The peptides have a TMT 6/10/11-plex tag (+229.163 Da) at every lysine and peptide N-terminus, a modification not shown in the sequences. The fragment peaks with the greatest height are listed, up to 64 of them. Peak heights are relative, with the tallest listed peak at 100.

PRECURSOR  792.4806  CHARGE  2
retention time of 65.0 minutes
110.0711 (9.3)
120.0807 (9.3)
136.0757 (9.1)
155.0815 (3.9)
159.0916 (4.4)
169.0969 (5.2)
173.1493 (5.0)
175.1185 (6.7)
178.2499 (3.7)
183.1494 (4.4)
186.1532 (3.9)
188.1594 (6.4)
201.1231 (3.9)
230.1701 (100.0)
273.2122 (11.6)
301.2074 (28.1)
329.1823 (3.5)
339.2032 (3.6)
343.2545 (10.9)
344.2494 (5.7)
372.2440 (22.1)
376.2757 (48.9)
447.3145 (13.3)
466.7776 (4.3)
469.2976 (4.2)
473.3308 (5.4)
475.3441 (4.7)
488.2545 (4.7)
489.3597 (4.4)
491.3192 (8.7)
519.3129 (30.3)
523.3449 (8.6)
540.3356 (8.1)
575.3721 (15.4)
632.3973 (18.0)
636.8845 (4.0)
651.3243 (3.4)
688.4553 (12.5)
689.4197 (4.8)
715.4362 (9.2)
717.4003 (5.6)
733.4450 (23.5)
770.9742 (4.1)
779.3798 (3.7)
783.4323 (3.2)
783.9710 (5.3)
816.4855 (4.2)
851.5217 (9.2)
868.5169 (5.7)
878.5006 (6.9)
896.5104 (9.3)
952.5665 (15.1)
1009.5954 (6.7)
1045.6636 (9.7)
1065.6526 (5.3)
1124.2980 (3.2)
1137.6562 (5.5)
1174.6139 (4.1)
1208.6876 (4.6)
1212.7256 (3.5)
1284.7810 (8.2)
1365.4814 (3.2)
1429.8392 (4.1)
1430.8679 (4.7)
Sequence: AAFITYLQAK - 0.99
PTMs: only the fixed ones | Formula: C70[13C]8H124N14[15N]2O18 | Calculated monoisotopic mass: 1582.9489 Da | Mass error: -1.4 ppm | Bonds covered: 9 of 9
Explained peaks:
immonium F 120.0807
immonium Y 136.0757
whole tag 230.1701
a1+ 273.2122
b1+ 301.2074
a2+ 344.2494
b2+ 372.2440
y1+ 376.2757
y2+ 447.3145
a3+ 491.3192
b3+ 519.3129
y3+ 575.3721
b4+ 632.3973
y4+ 688.4553
b5-H2O+ 715.4362
b5+ 733.4450
p-NH3++ 783.9710
y5+ 851.5217
a6+ 868.5169
b6-H2O+ 878.5006
b6+ 896.5104
y6+ 952.5665
b7+ 1009.5954
y7+ 1065.6526
b8+ 1137.6562
b9+ 1208.6876
y8+ 1212.7256

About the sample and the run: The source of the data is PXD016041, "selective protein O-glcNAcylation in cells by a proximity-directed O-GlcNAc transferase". The sample originates from Homo sapiens. The study tests whether fusing a nanobody (against GFP or the EPEA tag) to a truncated O-GlcNAc transferase, OGT(4), directs O-GlcNAc onto selected target proteins in human cells without broadly changing global O-GlcNAc levels. Chemical proteomics and glycoproteomics compare nanobody-OGT(4) with global O-GlcNAc elevation. Proteins were cut into peptides with trypsin. Spectra were recorded on LTQ Orbitrap using HCD fragmentation.